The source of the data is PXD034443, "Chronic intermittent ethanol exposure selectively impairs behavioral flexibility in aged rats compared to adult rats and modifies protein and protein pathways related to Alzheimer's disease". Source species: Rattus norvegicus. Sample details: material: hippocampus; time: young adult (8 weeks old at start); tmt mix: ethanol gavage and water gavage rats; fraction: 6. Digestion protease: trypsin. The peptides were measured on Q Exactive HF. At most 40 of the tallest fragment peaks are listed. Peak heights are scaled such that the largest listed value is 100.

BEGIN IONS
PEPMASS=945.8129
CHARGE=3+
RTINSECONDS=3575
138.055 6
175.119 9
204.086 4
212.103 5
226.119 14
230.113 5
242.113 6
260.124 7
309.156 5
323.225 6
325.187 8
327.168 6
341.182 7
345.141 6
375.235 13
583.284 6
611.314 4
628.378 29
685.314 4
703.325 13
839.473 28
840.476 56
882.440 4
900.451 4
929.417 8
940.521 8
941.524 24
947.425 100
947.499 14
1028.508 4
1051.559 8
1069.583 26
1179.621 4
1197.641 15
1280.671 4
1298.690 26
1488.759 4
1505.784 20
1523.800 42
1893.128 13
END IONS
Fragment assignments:
y1 175.119
b3-H2O 242.113
b3 260.124
internal PNP 309.156
internal PVQ 325.187
internal PQT 327.168
b4-H2O 341.182
internal TQD 345.141
y3 375.235
internal PQTQQ 583.284
internal PVQASQ 611.314
y6 628.378
b7-H2O 685.314
b7 703.325
y8 839.473
y9 940.521
y10-NH3 1051.559
y11-NH3 1179.621
Candidate: TGTVTQDPVQASQPQTQQTPNPGVSLR - 90%
Molecular formula: C118H195N37O44 | Bonds covered: 7 of 26 | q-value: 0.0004 | Protein match: Katanin p80 WD40 repeat-containing subunit B1 (Katnb1, A0A0G2JX20) | Position in protein: 308-334 | Precursor neutral mass: 2834.417 Da | Order not fixed by the main ion series: T1-T3, V4-D7, P8-Q18, P20-N21, P22-V24, S25-L26